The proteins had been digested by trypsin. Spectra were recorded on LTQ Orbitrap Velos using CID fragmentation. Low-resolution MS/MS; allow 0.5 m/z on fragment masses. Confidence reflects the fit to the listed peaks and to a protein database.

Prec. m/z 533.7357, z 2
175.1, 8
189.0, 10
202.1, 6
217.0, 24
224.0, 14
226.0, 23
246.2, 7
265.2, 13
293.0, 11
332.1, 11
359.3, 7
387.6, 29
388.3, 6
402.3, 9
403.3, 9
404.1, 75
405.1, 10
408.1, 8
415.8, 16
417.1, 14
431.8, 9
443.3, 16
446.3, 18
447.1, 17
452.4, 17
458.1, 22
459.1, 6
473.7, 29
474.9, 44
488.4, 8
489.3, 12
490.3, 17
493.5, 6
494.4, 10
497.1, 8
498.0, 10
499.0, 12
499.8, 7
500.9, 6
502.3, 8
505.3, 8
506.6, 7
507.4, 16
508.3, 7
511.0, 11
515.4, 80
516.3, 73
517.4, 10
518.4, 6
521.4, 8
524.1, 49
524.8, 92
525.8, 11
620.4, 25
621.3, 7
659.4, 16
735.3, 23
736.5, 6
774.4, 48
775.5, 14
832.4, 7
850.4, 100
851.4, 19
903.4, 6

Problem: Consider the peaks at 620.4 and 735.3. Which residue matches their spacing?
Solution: Delta = 114.9; match: aspartate (D) (residue mass 115.0).

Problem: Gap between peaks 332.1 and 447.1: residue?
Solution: Gap 115.0: aspartate (D), residue mass 115.0.

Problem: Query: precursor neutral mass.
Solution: It is 1065.457 Da, since (m/z − 1.00728) × 2 gives that value.

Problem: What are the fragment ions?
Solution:
175.1	y1 +R
246.2	y2 +A
359.3	y3 +L
446.3	y4 +S
620.4	y6 +SS
735.3	y7 +D
850.4	y8 +D
490.3	y9 2+ +E
217.0	b2 +SE
332.1	b3 +D
447.1	b4 +D
832.4	y8-H2O
189.0	a2
524.8	precursor-H2O 2+
736.5	y7 isotope
851.4	y8 isotope

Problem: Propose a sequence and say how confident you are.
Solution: SEDDSSSLAR
How sure: 99%

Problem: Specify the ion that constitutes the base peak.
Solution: m/z: 850.4 | Ion: y8 | Description: the last 8 residues (DDSSSLAR), charge 1+

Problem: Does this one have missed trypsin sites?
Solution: No missed sites.